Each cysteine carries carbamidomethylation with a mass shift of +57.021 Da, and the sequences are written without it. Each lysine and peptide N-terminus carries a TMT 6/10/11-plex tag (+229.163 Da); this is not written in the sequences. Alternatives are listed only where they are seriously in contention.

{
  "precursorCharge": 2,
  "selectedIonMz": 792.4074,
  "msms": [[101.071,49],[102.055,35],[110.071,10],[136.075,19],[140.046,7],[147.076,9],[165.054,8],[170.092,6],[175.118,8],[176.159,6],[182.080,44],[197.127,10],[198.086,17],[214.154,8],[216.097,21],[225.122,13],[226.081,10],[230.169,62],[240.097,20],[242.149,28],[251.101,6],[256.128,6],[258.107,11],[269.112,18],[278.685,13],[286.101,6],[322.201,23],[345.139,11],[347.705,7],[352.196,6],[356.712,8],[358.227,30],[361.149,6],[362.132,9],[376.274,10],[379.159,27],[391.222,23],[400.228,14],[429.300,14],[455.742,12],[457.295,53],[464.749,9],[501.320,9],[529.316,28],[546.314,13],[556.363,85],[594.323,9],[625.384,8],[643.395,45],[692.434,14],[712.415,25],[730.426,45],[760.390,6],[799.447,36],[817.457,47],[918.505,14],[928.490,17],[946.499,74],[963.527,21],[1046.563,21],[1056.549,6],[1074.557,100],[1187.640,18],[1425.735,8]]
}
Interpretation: QVVSSSEQLQSY
Probability correct: 99%
Chemical formula: C65[13C]4H111N16[15N]O25
Precursor mass error: -2.5 ppm
Share of listed intensity explained: 75%
Bonds covered: 11 of 11
Peptide ends: one end was not made by the enzyme
Ion assignments: imm(Q) at 101.071; imm(E) at 102.055; imm(Y) at 136.075; y1+ at 182.080; int QS-H2O at 198.086; int QL-CO at 214.154; int QS at 216.097; intact tag at 230.169; int EQ-H2O at 240.097; int QL at 242.149; y2-H2O+ at 251.101; int EQ at 258.107; y2+ at 269.112; int SEQ at 345.139; b1+ at 358.227; y3-H2O+ at 379.159; a2+ at 429.300; b2+ at 457.295; b3+ at 556.363; b4-H2O+ at 625.384; b4+ at 643.395; b5-H2O+ at 712.415; b5+ at 730.426; b6-H2O+ at 799.447; b6+ at 817.457; a7+ at 918.505; b7-H2O+ at 928.490; b7+ at 946.499; a8+ at 1046.563; b8-H2O+ at 1056.549; b8+ at 1074.557; b9+ at 1187.640

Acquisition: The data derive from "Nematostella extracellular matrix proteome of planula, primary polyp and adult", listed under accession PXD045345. The origin of the sample is Nematostella vectensis. Conditions of this sample: material: decellularized mesoglea (extracellular matrix). Protein digestion was performed with trypsin. These spectra were measured on Q Exactive.